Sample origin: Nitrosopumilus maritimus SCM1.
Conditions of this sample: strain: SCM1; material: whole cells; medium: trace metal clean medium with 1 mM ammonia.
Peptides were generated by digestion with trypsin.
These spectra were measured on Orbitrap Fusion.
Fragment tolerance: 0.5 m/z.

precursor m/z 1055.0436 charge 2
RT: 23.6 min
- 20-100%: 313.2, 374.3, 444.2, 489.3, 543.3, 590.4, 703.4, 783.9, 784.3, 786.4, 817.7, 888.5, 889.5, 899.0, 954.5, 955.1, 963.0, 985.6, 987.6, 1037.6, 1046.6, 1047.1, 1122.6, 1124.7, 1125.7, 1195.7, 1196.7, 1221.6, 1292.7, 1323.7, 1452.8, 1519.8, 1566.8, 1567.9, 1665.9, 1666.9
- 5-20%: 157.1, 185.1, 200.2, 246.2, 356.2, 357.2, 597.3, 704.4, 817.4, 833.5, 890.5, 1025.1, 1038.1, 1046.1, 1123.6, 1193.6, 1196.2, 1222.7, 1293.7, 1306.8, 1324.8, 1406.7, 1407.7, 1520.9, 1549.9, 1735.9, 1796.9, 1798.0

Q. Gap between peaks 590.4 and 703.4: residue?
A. The two peaks differ by 113.0; this matches leucine or isoleucine (L/I), residue mass 113.1.

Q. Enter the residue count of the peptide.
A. Length: 19 residues.

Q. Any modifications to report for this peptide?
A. No reportable modification.

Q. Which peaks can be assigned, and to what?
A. 246.2 y2 +VK | 374.3 y3 +Q | 489.3 y4 +D | 590.4 y5 +T | 703.4 y6 +L | 817.7 y7 +N | 888.5 y8 +A | 987.6 y9 +V | 1124.7 y10 +H | 1195.7 y11 +A | 1323.7 y12 +Q | 1452.8 y13 +E | 1566.8 y14 +N | 783.9 y14²⁺ | 1665.9 y15 +V | 833.5 y15²⁺ | 1796.9 y16 +M | 899.0 y16²⁺ | 963.0 y17²⁺ +Q | 185.1 b2 +AI | 313.2 b3 +Q | 444.2 b4 +M | 543.3 b5 +V | 786.4 b7 +NE | 985.6 b9 +QA | 1122.6 b10 +H | 1221.6 b11 +V | 1292.7 b12 +A | 1406.7 b13 +N | 1519.8 b14 +L | 1735.9 b16 +TD | 356.2 y3-H2O | 1306.8 y12-NH3 | 157.1 a2 | 1193.6 a11 | 1046.1 p-H2O²⁺ | 889.5 y8 iso1 | 1123.6 b10 iso1 | 1125.7 y10 iso1 | 1222.7 b11 iso1 | 1293.7 b12 iso1 | 1324.8 y12 iso1 | 1407.7 b13 iso1 | 1520.9 b14 iso1 | 1567.9 y14 iso1 | 1666.9 y15 iso1 | 1798.0 y16 iso1

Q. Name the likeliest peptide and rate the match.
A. {"AIQMVNEQAHVANLTDQVK": "near certain"}

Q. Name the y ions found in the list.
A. y2, y3, y4, y5, y6, y7, y8, y9, y10, y11, y12, y13, y14, y15, y16 and y17.

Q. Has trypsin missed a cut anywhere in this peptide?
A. No site was missed.